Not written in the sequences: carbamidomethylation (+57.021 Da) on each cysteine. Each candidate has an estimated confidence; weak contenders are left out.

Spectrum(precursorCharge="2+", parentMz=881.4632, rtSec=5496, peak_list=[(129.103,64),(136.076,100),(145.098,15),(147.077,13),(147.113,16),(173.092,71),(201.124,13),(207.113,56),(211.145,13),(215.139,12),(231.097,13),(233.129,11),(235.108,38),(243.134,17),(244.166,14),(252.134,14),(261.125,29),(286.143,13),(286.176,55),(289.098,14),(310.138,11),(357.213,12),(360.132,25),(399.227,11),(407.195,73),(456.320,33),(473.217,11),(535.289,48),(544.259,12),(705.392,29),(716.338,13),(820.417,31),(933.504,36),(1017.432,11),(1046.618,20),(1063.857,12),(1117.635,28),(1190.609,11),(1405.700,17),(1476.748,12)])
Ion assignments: 147.077 -> y1, 310.138 -> y2, 407.195 -> y3, 535.289 -> y4, 705.392 -> y6, 820.417 -> y7, 933.504 -> y8, 1117.635 -> y10, 1405.700 -> y12, 1476.748 -> y13, 173.092 -> b2, 286.176 -> b3, 357.213 -> b4, 716.338 -> b7, 145.098 -> a2, 233.129 -> internal PY-CO, 261.125 -> internal PY, 289.098 -> internal CQ, 360.132 -> internal ACQ, 399.227 -> internal LLDG, 473.217 -> internal LACQ, 136.076 -> imm. Y
Likeliest peptide: TALACQALLDGLKPYQ, probability 0.99
Formula: C78H128N20O24S
Calculated mass: 1760.9131 Da
Mass error: -0.7 ppm
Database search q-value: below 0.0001
From protein: XRE family transcriptional regulator (Pden_0383, A1AZ03)
Position in protein: 52-67
Species: Paracoccus denitrificans
Neutral mass: 1760.912 Da

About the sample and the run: Species of origin: Paracoccus denitrificans PD1222. Sample details: strain: PD1222; material: cells; time: mid-exponential phase; extract: SDS lysate, tryptic peptides (SP3). Enzymatic digestion was performed using trypsin. Analysis was carried out on Q Exactive.